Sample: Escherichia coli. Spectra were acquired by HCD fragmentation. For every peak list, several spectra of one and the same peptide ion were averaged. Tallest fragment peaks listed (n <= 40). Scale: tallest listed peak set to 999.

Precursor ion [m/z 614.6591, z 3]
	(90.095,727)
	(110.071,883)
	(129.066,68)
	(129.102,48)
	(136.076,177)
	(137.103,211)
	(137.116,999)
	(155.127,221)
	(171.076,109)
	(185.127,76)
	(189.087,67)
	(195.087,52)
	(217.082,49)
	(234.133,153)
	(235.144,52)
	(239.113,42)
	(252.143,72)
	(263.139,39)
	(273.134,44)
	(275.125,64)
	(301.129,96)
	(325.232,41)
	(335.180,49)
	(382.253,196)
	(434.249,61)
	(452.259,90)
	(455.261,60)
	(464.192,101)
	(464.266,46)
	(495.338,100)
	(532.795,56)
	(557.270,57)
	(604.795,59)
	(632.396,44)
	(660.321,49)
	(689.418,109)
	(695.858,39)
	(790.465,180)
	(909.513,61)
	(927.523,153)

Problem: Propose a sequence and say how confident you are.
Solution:
- TDK[Label:13C(6)15N(2)]VYYHHTGHIGGIK[Label:13C(6)15N(2)] (0.99)

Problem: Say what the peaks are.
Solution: 110.071 = Imm-H; 136.076 = Imm-Y; 137.116 = y1-H2O; 155.127 = y1; 189.087 = a2; 195.087 = int GH; 217.082 = b2; 235.144 = int VY-CO; 239.113 = int HT; 252.143 = int DK[Label:13C(6)15N(2)]; 263.139 = int VY; 273.134 = int YH-CO; 275.125 = int HH; 301.129 = int YH; 325.232 = y3; 335.180 = b3-H2O; 382.253 = y4; 434.249 = b4-H2O; 452.259 = b4; 455.261 = y9-H2O++; 464.192 = int YYH; 464.266 = y9++; 495.338 = y5; 532.795 = y10++; 632.396 = y6; 689.418 = y7; 695.858 = y12++; 790.465 = y8; 909.513 = y9-H2O; 927.523 = y9

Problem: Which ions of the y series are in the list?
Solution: y1, y3, y4, y5, y6, y7, y8, y9, y10 and y12.

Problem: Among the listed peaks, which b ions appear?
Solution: b2 and b4.